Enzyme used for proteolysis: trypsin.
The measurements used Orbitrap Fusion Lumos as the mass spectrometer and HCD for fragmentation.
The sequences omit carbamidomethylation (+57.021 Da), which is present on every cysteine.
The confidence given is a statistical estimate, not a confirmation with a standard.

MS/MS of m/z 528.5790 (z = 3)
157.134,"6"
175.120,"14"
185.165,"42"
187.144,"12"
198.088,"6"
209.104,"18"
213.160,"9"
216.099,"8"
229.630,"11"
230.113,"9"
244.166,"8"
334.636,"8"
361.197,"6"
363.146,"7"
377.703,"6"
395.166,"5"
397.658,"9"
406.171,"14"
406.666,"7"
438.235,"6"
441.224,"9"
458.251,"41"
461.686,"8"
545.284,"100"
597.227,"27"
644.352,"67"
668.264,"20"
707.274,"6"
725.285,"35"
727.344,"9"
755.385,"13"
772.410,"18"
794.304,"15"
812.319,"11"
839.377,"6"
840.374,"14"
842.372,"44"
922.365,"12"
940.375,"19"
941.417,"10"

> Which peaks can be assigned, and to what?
{"y_1": 175.120, "b_4++": 198.088, "b_2": 209.104, "internal-SQ": 216.099, "y_3++": 229.630, "b_7++": 334.636, "y_2": 361.197, "b_8++": 363.146, "y_6-H2O++": 377.703, "b_4": 395.166, "b_9-H2O++": 397.658, "b_9++": 406.666, "y_3-NH3": 441.224, "y_3": 458.251, "b_10-H2O++": 461.686, "y_4": 545.284, "b_6": 597.227, "y_5": 644.352, "b_7": 668.264, "b_8-H2O": 707.274, "b_8": 725.285, "y_6-NH3": 755.385, "y_6": 772.410, "b_9-H2O": 794.304, "b_9": 812.319, "b_10-H2O": 922.365, "b_10": 940.375}

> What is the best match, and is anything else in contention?
1. AHGESDAGSQVSPWR - very high, 99%

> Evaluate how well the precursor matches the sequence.
Computed m/z 528.5781, giving +1.7 ppm error.

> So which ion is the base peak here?
m/z: 545.284 | Ion: y_4 | Description: the last 4 residues (SPWR), charge 1+

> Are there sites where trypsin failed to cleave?
No missed sites.

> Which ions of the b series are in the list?
b2, b4, b6, b7, b8, b9 and b10.